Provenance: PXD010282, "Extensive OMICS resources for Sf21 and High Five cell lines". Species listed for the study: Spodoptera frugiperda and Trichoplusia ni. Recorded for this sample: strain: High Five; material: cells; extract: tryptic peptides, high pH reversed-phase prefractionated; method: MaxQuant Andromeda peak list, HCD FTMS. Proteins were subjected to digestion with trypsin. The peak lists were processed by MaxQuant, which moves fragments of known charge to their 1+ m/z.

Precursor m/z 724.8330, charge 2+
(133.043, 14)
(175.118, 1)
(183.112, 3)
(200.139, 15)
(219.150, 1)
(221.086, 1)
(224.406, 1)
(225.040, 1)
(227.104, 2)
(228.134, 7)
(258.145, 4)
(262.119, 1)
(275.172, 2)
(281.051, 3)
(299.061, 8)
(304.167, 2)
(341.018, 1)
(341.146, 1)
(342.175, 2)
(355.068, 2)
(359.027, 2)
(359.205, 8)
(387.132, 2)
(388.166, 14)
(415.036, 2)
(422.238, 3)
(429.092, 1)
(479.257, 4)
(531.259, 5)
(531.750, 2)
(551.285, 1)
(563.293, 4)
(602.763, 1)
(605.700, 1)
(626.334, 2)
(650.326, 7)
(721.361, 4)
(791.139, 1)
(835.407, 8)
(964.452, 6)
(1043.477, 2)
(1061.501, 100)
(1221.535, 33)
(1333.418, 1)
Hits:
  NLC(+57.02)PENASGFPSR 99%
Modified residues: carbamidomethylation on C3 | Monoisotopic mass: 1447.6514 Da | Mass error: +0.0 ppm | Bonds covered: 9 of 12 | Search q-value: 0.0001 | From protein: ABC-type glutathione-S-conjugate transporter (LOC113497341, A0A7E5VWF1) | Organism: Trichoplusia ni | Residues the ladder does not order: N1-L2, G9-F10, P11-S12
Assigned peaks: {"1061.501": "y10", "1221.535": "y11", "200.139": "a2", "388.166": "b3", "133.043": "Imm-C(cam)", "835.407": "y8", "359.205": "y3", "650.326": "y6", "228.134": "b2", "964.452": "y9", "531.259": "y10++", "721.361": "y7", "563.293": "y5", "227.104": "internal PE", "342.175": "y3-NH3", "387.132": "internal C(+57.02)PE", "1043.477": "y10-H2O", "341.146": "internal PEN", "602.763": "y11-NH3++", "175.118": "y1"}